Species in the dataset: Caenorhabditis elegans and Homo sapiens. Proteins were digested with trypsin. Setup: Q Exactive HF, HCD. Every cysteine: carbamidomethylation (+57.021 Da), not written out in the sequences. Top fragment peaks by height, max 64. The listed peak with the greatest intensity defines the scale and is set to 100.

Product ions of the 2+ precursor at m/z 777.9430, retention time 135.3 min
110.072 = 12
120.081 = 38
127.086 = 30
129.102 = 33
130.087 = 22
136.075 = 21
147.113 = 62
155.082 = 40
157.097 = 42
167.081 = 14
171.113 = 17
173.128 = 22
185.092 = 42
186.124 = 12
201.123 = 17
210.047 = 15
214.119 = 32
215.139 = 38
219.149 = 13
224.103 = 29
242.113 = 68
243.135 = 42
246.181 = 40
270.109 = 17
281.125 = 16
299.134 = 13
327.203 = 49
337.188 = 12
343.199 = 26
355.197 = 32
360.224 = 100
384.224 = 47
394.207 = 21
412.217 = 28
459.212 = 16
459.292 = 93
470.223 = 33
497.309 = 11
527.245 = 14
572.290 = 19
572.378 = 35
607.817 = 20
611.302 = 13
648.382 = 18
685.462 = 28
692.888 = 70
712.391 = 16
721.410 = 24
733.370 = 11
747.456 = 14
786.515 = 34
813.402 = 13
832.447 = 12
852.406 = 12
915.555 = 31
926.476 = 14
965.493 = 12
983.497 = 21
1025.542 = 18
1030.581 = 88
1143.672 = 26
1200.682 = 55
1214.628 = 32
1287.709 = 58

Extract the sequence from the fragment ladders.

The precursor is at m/z 777.9430, its charge is 2+, and its neutral mass is 1553.871 Da.

Series: y; read from: C-terminus; start: water plus a proton (19.018):
y1 147.113: +128.095 = K
y2 246.181: +99.068 = V
y3 360.224: +114.043 = N
y4 459.292: +99.068 = V
y5 572.378: +113.086 = L/I
y6 685.462: +113.084 = L/I
y7 786.515: +101.053 = T
y8 915.555: +129.040 = E
y9 1030.581: +115.026 = D
y10 1143.672: +113.091 = L/I
y11 1200.682: +57.010 = G
y12 1287.709: +87.027 = S
MH+ minus the last y ion: 267.17 = a stretch that the mass alone does not identify

b ions, from the N-terminus, starting at a proton (1.007):
b2 171.113: +170.106 = a gap (could be A + V, or G + L/I, in either order)
b4 355.197: +184.084 = a gap (could be P + S, in either order)
b5 412.217: +57.020 = G
b(n) 983.497: +571.280 = a stretch that the mass alone does not identify

Given the precursor mass, the b ion at 171.113 and the y ion at 1287.709 break bonds that are 97.06 apart: P

Together the steps give <gap 170.106>PSGLDETLLVNVK, with each open stretch written as its mass. L = Leu or Ile.

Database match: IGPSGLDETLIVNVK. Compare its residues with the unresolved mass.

- IG: calculated 170.106, observed 170.106
Its calculated mass is 1553.866 Da, and the precursor gives 1553.871.

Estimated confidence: confident
Peak assignments:
127.086	int(GP-CO)
129.102	y1-H2O+
130.087	y1-NH3+
147.113	y1+
155.082	int(GP)
157.097	int(PS-CO)
167.081	int(PS-H2O)
171.113	b2+
185.092	int(PS)
186.124	int(VN-CO)
214.119	int(VN)
215.139	int(TL)
224.103	int(GPS-H2O)
242.113	int(GPS)
246.181	y2+
299.134	int(GPSG)
327.203	a4+
337.188	b4-H2O+
343.199	y3-NH3+
355.197	b4+
360.224	y3+
384.224	a5+
394.207	b5-H2O+
412.217	b5+
459.212	int(LDET)
459.292	y4+
470.223	int(PSGLD)
572.378	y5+
685.462	y6+
692.888	y13++
712.391	y14-H2O++
721.410	y14++
786.515	y7+
852.406	b9-H2O+
915.555	y8+
965.493	b10-H2O+
983.497	b10+
1030.581	y9+
1143.672	y10+
1200.682	y11+
1287.709	y12+
Probable co-eluting peptide: ELVPGDLVEVSVGDK (2+), giving b2+ 243.135, b6+ 611.302, y7+ 733.370, y8+ 832.447, y12+ 1214.628